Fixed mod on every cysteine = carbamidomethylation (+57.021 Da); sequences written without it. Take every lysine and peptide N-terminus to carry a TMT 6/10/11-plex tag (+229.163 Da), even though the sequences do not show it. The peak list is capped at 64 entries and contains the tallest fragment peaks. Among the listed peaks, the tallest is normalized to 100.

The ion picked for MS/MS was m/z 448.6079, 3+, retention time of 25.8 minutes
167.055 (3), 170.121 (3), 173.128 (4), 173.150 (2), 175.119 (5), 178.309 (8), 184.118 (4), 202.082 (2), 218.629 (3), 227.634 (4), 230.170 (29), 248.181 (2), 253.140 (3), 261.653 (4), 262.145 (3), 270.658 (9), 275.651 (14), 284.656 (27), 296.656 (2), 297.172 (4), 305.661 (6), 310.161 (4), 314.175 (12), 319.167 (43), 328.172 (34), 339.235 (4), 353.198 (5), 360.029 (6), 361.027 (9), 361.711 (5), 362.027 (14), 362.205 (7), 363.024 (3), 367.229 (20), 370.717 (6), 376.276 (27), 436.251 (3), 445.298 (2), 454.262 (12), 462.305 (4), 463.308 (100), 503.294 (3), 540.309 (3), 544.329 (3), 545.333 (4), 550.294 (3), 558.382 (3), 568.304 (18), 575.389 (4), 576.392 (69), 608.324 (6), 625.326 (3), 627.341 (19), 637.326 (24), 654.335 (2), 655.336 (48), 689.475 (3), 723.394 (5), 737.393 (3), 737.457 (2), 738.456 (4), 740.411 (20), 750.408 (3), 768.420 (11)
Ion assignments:
m/z 463.308: y(2)
m/z 576.392: y(3)
m/z 655.336: b(4)
m/z 319.167: b(4)-18(2+)
m/z 328.172: b(4)(2+)
m/z 230.170: tag ion
m/z 284.656: b(3)(2+)
m/z 376.276: y(1)
m/z 637.326: b(4)-18
m/z 367.229: b(1)
m/z 627.341: a(4)
m/z 568.304: b(3)
m/z 275.651: b(3)-18(2+)
m/z 454.262: b(2)
m/z 768.420: b(5)
m/z 339.235: a(1)
m/z 184.118: b(1)(2+)
m/z 227.634: b(2)(2+)
m/z 689.475: y(4)
m/z 550.294: b(3)-18
m/z 218.629: b(2)-18(2+)
m/z 436.251: b(2)-18
m/z 558.382: y(3)-18
m/z 750.408: b(5)-18
m/z 540.309: a(3)
m/z 445.298: y(2)-18
m/z 202.082: int. SN
Shortlist:
1. HSNSIISK (confidence 99%)
PTMs: only the fixed ones
Formula: C53[13C]8H104N14[15N]2O17
Theoretical neutral mass: 1342.7974 Da
Mass error: +3.3 ppm
Matched intensity: 74%
Bonds covered: 7 of 7
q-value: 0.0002
Observed mass: 1342.802 Da

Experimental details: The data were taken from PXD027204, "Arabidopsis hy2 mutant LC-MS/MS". The sample material stems from Arabidopsis thaliana. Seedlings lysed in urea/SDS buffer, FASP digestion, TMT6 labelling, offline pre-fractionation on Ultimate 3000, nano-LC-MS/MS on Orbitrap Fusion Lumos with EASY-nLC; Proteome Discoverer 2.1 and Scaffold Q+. Conditions of this sample: strain: Col-4; material: seedlings; genotype: wild type; medium: half-strength Murashige and Skoog, 1% sucrose, agar; fraction: 5. The sample was digested using trypsin. Acquired on Orbitrap Fusion Lumos with HCD.